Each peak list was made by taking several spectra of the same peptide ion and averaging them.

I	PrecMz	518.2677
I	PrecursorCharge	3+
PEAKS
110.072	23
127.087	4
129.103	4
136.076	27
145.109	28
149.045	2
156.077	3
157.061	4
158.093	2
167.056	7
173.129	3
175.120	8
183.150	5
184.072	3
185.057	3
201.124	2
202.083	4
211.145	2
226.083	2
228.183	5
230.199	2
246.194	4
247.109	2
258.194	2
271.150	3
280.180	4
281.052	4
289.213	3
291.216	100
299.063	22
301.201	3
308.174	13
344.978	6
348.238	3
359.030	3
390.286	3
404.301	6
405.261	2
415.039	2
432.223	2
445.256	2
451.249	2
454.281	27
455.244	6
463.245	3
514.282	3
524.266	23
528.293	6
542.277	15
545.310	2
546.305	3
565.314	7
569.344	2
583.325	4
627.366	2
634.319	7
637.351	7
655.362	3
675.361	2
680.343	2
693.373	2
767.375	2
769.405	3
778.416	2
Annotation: imm Y (136.076); whole tag (145.109); internal SL-CO (173.129); internal NS-H2O (184.072); internal SL (201.124); internal NS (202.083); a1 (280.180); y1 (291.216); b1 (308.174); y2 (454.281); b2 (455.244); a3 (514.282); b3-H2O (524.266); b3 (542.277); y3-H2O (565.314); y3 (583.325); a4 (627.366); b4-H2O (637.351); b4 (655.362); y4-NH3 (680.343); y5-NH3 (767.375); b5 (769.405)
Top candidate: (itraq4)-YFSLNSNEYK(itraq4) (confidence 99%)
PTMs: an iTRAQ 4-plex tag on the N-terminus and an iTRAQ 4-plex tag on K10; Chemical formula: C66[13C]6H105N15[15N]2O21; Explained intensity: 61%; Stretches of unproven order: S6-N7

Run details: Material from Plasmodium falciparum was analysed. Spectra were acquired by HCD fragmentation.